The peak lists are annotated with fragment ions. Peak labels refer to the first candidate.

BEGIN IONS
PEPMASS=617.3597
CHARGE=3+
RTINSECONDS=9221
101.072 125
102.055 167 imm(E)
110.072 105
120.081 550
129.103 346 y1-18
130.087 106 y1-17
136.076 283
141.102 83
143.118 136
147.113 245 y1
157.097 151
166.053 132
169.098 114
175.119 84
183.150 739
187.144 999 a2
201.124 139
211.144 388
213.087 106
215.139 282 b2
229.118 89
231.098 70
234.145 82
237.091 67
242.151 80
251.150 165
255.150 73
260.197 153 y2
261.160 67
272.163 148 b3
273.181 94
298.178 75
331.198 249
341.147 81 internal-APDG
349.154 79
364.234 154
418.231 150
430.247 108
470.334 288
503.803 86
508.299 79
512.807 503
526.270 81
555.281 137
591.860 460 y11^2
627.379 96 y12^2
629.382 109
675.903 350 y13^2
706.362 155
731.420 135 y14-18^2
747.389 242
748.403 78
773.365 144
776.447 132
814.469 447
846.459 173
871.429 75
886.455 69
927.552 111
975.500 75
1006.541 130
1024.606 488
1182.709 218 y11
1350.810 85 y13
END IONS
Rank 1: TLGVEPAPDGK[Carboxymethyl]GVLVVLK [doubtful]

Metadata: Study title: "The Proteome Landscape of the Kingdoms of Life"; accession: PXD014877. Sample conditions: organism: Gallus gallus; fraction: high-pH fraction 7. Digestion was done with trypsin. Recorded with HCD fragmentation (instrument: Q Exactive).